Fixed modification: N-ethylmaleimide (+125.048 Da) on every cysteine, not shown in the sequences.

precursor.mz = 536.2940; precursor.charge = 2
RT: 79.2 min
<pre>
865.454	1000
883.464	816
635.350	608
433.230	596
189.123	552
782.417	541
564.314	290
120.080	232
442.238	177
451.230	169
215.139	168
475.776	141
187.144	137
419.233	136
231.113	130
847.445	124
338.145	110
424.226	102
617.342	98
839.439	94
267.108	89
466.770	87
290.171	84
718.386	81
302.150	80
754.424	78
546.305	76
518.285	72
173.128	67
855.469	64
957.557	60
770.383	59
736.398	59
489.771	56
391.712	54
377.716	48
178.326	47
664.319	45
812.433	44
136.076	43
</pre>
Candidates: {"EHALLAFTLG": "99%"}
Modified residues: none
Mass error: -2.4 ppm
Matched intensity: 82%
Backbone bonds with an ion: 7 of 9
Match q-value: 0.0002
Measured neutral mass: 1070.573 Da
Termini: one end was not made by the enzyme
Order not shown by the fragments: E1-H2, L9-G10
Fragment assignments: 120.080 (imm. F), 187.144 (int. TL-28), 189.123 (y2), 215.139 (int. TL), 267.108 (b2), 290.171 (y3), 338.145 (b3), 391.712 (b7^2), 419.233 (y4-18), 433.230 (b8-18^2), 442.238 (b8^2), 451.230 (b4), 489.771 (b9-18^2), 546.305 (b5-18), 564.314 (b5), 617.342 (b6-18), 635.350 (b6), 754.424 (a7), 782.417 (b7), 855.469 (a8), 865.454 (b8-18), 883.464 (b8)

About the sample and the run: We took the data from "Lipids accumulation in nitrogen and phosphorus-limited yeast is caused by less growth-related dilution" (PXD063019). The study covers Yarrowia lipolytica and Rhodotorula toruloides. Sample conditions: strain: IFO0880; material: cells; method: label-free data-dependent acquisition, Orbitrap Fusion Lumos. enzyme=trypsin. MS/MS fragmentation: HCD.